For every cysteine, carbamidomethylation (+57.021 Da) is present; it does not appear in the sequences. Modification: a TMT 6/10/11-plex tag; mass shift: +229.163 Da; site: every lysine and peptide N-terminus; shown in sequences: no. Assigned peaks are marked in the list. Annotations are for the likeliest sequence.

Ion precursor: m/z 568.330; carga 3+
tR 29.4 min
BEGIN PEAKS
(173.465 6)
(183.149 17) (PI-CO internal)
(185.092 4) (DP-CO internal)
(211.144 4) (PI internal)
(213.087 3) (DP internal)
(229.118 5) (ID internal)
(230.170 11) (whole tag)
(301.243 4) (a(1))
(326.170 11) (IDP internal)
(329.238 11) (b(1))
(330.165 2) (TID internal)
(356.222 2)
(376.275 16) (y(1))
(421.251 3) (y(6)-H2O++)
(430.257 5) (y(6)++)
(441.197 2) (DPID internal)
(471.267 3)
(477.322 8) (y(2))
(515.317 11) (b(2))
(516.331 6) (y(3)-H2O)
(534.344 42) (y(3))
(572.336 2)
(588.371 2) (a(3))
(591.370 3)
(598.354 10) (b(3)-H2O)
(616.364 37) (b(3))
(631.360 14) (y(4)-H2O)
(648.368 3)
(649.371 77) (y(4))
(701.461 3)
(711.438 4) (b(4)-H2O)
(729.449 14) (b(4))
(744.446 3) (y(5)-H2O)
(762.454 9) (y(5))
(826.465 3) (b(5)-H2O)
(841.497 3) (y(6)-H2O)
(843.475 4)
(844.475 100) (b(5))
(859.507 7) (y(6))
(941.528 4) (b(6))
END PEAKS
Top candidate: VWTIDPIDGTK
ID confidence: 0.99
Other contenders: -
Backbone bonds with an ion: 10 of 10
Source protein: 3'(2'),5'-bisphosphate nucleotidase (CTHT_0043470, G0S8U6)
Residues: 133-143
Organism: Chaetomium thermophilum
Residues whose order the peaks leave open: none

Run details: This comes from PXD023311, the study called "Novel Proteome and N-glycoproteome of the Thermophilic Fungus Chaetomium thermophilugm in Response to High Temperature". The sample was obtained from Thermochaetoides thermophila. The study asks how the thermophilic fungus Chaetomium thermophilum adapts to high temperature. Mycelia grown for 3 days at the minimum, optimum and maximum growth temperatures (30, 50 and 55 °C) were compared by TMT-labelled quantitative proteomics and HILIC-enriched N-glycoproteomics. Conditions of this sample: strain: CGMCC 3.17990; material: mycelium; medium: CCM medium; time: 3 days growth; temperature: 30, 50 and 55 °C mixed in one TMT set; fraction: 4. Peptides were generated by digestion with trypsin. Acquisition: HCD on Q Exactive Plus.